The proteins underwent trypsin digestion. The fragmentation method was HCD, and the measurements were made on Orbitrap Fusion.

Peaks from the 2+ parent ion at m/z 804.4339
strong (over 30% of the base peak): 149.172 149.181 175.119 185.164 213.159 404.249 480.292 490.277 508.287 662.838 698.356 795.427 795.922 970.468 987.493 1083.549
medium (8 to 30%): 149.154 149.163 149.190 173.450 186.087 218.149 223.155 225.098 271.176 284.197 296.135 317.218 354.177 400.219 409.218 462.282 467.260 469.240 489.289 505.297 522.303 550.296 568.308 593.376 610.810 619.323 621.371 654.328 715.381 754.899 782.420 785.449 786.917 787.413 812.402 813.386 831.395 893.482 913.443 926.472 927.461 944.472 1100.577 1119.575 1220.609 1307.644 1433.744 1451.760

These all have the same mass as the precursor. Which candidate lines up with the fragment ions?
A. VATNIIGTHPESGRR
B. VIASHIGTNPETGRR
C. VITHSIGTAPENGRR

The answer is B.

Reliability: 99%
Interpreted peaks: 175.119 -> y1 | 489.289 -> y4 | 715.381 -> y6 | 987.493 -> y9 | 1100.577 -> y10 | 619.323 -> y11(2+) | 662.838 -> y12(2+) | 698.356 -> y13(2+) | 754.899 -> y14(2+) | 213.159 -> b2 | 284.197 -> b3 | 508.287 -> b5 | 621.371 -> b6 | 893.482 -> b9 | 1119.575 -> b11 | 610.810 -> b12(2+) | 1433.744 -> b14 | 812.402 -> y7-17 | 913.443 -> y8-17 | 970.468 -> y9-17 | 1083.549 -> y10-17 | 1307.644 -> y12-17 | 654.328 -> y12-17(2+) | 490.277 -> b5-18 | 185.164 -> a2 | 480.292 -> a5 | 593.376 -> a6 | 795.427 -> parent-18(2+) | 795.922 -> parent-17(2+) | 225.098 -> internal SH | 296.135 -> internal ASH | 409.218 -> internal IASH